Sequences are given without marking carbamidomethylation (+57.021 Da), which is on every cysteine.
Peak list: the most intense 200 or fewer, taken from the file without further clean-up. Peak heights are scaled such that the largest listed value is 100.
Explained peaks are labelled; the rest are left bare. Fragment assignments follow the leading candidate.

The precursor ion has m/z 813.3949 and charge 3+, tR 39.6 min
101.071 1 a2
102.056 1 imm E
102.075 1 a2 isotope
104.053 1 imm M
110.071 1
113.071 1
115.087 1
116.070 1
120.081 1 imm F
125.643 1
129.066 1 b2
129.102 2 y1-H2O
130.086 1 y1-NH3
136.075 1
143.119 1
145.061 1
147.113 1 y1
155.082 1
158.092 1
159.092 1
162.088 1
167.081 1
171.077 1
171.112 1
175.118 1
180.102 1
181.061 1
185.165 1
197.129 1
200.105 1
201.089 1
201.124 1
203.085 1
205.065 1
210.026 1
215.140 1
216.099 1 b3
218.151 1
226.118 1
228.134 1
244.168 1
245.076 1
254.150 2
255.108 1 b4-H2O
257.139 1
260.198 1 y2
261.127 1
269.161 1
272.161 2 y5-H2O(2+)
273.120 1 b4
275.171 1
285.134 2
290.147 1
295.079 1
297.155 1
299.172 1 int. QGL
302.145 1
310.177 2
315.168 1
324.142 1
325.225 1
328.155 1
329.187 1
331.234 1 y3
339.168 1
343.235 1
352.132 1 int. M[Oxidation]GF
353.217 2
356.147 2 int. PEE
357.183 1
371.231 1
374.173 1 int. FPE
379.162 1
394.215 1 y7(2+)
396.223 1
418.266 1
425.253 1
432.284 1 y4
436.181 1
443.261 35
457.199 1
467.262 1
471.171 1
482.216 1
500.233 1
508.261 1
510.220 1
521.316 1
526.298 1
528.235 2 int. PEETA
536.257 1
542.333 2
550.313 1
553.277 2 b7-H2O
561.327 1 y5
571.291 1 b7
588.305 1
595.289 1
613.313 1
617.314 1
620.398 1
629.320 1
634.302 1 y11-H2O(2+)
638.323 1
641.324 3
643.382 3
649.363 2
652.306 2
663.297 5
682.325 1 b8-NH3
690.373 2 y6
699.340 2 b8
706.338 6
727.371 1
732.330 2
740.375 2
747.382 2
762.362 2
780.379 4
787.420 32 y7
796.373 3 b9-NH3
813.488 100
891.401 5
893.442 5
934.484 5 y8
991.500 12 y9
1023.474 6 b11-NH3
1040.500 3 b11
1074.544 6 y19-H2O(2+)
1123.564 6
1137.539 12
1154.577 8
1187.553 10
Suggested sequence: GASGQGLQNLNLM[Oxidation]M[Oxidation]GFPEETALK, confident, 99%
Molecular formula: C103H168N28O36S2
Calculated mass: 2437.1617 Da
Precursor error: +0.5 ppm
Intensity explained: 26%
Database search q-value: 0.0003

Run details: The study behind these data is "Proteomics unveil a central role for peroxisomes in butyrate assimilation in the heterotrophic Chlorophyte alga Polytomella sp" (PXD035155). The sample was sourced from Polytomella sp. SAG 198.80. Recorded for this sample: strain: SAG 198.80; material: cells; medium: HBP medium with butyrate (1 gC/L); time: exponential growth phase. The peptides come from proteins digested with trypsin. MS instrument: Q Exactive HF.